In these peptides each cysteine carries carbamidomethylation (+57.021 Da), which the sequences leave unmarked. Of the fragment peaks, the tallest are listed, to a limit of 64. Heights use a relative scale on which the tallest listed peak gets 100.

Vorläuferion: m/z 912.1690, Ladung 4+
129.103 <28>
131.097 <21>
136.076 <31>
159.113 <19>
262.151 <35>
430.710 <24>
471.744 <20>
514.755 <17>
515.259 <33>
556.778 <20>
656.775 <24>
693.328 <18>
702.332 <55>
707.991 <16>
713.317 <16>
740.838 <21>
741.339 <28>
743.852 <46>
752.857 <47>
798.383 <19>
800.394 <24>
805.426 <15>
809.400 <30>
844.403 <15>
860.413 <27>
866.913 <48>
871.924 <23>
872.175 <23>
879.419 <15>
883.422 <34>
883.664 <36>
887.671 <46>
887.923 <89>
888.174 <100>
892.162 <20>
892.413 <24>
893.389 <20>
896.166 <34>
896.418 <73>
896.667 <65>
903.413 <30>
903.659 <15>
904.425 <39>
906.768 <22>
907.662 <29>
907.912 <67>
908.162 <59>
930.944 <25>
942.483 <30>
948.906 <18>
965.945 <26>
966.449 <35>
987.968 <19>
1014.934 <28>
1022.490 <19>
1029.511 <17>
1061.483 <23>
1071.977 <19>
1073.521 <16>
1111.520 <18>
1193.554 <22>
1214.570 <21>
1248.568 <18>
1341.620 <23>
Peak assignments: no ion series assigned
ID: unidentified

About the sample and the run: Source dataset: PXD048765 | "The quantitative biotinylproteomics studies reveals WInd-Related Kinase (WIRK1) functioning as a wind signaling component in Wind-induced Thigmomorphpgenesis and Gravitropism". The sample under study is from Arabidopsis thaliana. Recorded for this sample: material: aerial parts; treatment: wind 4 m/s for 5 min; genotype: MKK2-TurboID transgenic. MS/MS acquired on Orbitrap Fusion Lumos.